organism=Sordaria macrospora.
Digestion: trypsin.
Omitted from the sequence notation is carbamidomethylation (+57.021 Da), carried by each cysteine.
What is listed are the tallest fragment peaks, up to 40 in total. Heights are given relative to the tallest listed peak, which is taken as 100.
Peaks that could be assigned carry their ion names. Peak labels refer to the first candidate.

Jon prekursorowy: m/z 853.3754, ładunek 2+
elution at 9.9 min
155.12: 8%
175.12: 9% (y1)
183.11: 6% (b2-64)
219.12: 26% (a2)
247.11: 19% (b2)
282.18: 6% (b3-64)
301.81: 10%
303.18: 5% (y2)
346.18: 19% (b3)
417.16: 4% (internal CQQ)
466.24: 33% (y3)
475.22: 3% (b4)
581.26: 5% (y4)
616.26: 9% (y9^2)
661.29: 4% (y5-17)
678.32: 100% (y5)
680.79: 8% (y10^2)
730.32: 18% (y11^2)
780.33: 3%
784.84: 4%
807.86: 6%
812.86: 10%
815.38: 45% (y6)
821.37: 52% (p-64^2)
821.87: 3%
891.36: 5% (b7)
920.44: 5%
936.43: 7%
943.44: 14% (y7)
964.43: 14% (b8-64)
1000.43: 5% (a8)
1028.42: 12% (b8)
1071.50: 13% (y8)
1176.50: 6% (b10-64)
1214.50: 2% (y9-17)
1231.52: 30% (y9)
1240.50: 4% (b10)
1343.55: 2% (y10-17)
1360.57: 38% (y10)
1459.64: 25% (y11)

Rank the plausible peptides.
{"M(ox)VVECQQHPDYQR": "99%"}

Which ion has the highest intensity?
The m/z 678.32 peak is y5, meaning the last 5 residues (PDYQR), charge 1+.